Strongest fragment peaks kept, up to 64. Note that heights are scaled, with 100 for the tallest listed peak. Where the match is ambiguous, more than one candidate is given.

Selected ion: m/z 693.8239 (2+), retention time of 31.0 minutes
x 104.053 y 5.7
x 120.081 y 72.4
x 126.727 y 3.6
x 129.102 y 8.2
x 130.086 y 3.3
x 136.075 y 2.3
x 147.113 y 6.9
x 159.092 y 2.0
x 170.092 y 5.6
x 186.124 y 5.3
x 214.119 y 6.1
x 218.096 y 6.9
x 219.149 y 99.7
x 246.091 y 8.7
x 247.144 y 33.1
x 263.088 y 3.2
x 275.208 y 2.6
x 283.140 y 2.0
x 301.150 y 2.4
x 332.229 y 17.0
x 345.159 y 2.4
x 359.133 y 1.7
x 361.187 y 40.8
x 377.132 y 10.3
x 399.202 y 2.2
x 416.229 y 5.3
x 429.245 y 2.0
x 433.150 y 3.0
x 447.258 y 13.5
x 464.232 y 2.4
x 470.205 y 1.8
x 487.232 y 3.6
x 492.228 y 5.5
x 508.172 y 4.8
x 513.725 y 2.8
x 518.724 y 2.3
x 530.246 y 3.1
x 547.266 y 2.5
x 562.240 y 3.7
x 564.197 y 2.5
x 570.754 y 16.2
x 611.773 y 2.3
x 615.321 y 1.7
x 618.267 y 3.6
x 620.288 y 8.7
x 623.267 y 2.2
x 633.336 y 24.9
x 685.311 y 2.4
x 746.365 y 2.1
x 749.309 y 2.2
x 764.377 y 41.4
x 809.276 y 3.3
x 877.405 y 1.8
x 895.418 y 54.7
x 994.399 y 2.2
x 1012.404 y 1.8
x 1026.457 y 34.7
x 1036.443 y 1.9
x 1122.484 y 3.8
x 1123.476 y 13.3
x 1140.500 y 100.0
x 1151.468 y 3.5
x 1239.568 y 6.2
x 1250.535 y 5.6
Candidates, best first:
  FVNMMMWDGKK [99%]
Modified residues: none
Calculated mass: 1385.6294 Da
Mass error: +2.8 ppm
Explained intensity: 92%
Backbone bonds with an ion: 10 of 10
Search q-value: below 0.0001
Neutral mass: 1385.633 Da
Peak assignments: 147.113 (y1); 275.208 (y2); 332.229 (y3); 447.258 (y4); 633.336 (y5); 764.377 (y6); 895.418 (y7); 1026.457 (y8); 1140.500 (y9); 570.754 (y9++); 1239.568 (y10); 620.288 (y10++); 247.144 (b2); 361.187 (b3); 492.228 (b4); 623.267 (b5); 129.102 (y1-H2O); 130.086 (y1-NH3); 429.245 (y4-H2O); 615.321 (y5-H2O); 746.365 (y6-H2O); 877.405 (y7-H2O); 1122.484 (y9-H2O); 1123.476 (y9-NH3); 562.240 (y9-NH3++); 219.149 (a2); 464.232 (a4); 685.311 (precursor-NH3++); 186.124 (internal-GK); 214.119 (internal-VN); 218.096 (internal-NM-CO); 246.091 (internal-NM); 263.088 (internal-MM); 301.150 (internal-DGK); 345.159 (internal-VNM); 359.133 (internal-WDG); 377.132 (internal-NMM); 487.232 (internal-WDGK); 508.172 (internal-NMMM); 564.197 (internal-MMWD); 104.053 (immonium M); 120.081 (immonium F); 159.092 (immonium W)

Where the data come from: Organisms in this study: Cellulophaga lytica and Pseudosulfitobacter pseudonitzschiae. Recorded for this sample: material: cells from agar colonies; medium: RMAR agar (1.2% agar). The protein sample was treated with trypsin for digestion. Acquisition: HCD on Orbitrap Exploris 480.